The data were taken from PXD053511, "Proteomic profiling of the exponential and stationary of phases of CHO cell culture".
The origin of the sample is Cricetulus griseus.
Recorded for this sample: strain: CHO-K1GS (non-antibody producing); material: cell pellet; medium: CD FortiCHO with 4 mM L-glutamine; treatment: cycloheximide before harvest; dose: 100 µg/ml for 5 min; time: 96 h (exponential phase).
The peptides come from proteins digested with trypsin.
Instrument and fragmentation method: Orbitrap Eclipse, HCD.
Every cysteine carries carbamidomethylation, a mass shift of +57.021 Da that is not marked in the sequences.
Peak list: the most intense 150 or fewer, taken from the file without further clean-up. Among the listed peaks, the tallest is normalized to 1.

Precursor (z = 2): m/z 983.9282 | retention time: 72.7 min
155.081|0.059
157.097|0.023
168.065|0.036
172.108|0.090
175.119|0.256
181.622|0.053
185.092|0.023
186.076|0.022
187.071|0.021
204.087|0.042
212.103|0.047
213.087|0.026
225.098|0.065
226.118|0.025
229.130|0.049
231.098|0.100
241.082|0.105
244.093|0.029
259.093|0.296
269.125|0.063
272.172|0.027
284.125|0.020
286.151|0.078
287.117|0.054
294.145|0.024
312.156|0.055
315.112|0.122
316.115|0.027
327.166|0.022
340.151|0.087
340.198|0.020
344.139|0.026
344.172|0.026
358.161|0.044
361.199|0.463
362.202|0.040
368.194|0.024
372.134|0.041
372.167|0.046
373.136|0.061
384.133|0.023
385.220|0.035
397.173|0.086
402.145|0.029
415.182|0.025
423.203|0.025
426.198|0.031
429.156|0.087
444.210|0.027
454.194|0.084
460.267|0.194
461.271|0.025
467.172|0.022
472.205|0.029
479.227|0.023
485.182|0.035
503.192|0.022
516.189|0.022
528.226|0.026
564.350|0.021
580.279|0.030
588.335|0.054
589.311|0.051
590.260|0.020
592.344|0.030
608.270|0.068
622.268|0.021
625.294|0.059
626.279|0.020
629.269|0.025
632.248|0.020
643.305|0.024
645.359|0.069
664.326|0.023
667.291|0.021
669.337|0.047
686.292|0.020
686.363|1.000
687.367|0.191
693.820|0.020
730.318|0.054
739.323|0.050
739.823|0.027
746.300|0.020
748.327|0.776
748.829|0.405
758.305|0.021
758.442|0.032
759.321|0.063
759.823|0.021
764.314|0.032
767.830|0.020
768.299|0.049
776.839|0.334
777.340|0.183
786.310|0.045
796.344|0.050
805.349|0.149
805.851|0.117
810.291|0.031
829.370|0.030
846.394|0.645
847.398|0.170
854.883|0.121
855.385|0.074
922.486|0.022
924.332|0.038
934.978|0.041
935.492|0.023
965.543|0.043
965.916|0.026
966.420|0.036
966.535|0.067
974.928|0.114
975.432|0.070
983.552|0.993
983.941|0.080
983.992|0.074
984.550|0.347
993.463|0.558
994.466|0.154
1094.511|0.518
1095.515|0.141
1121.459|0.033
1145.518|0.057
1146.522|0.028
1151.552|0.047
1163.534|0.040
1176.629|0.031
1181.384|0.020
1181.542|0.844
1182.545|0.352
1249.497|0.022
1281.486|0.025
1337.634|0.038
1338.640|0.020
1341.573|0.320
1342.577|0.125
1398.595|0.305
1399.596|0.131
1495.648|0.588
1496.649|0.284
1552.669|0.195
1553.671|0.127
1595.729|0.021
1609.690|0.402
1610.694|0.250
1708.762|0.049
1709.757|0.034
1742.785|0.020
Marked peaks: 175.119 [y1]; 361.199 [y2]; 460.267 [y3]; 589.311 [y4]; 686.363 [y5]; 846.394 [y6]; 993.463 [y7]; 1094.511 [y8]; 1181.542 [y9]; 1341.573 [y10]; 1398.595 [y11]; 1495.648 [y12]; 748.327 [y12++]; 1552.669 [y13]; 776.839 [y13++]; 1609.690 [y14]; 805.349 [y14++]; 1708.762 [y15]; 854.883 [y15++]; 259.093 [b2]; 358.161 [b3]; 415.182 [b4]; 472.205 [b5]; 626.279 [b7]; 786.310 [b8]; 1121.459 [b11]; 1281.486 [b12]; 344.172 [y2-NH3]; 669.337 [y5-NH3]; 829.370 [y6-NH3]; 1163.534 [y9-H2O]; 739.323 [y12-H2O++]; 767.830 [y13-H2O++]; 796.344 [y14-H2O++]; 241.082 [b2-H2O]; 340.151 [b3-H2O]; 397.173 [b4-H2O]; 454.194 [b5-H2O]; 608.270 [b7-H2O]; 768.299 [b8-H2O]; 231.098 [a2]; 444.210 [a5]; 974.928 [parent-H2O++]; 155.081 [internal-GP]; 157.097 [internal-VG]; 212.103 [internal-GGP]; 269.125 [internal-GGPG]; 315.112 [internal-PGC]; 372.134 [internal-GPGC]; 402.145 [internal-PGCS]; 503.192 [internal-PGCST]; 316.115 [internal-PGC M+1]; 362.202 [y2 M+1]; 461.271 [y3 M+1]; 687.367 [y5 M+1]; 739.823 [y12-H2O++ M+1]; 748.829 [y12++ M+1]; 777.340 [y13++ M+1]; 805.851 [y14++ M+1]; 847.398 [y6 M+1]; 855.385 [y15++ M+1]; 975.432 [parent-H2O++ M+1]; 994.466 [y7 M+1]; 1095.515 [y8 M+1]; 1182.545 [y9 M+1]; 1342.577 [y10 M+1]; 1399.596 [y11 M+1]; 1496.649 [y12 M+1]; 1553.671 [y13 M+1]; 1610.694 [y14 M+1]; 1709.757 [y15 M+1]
Match: EEVGGPGCSTFCPEVWR (confidence 99%)
Elemental formula: C84H123N23O28S2; Calculated mass: 1965.8349 Da; Precursor error: +3.5 ppm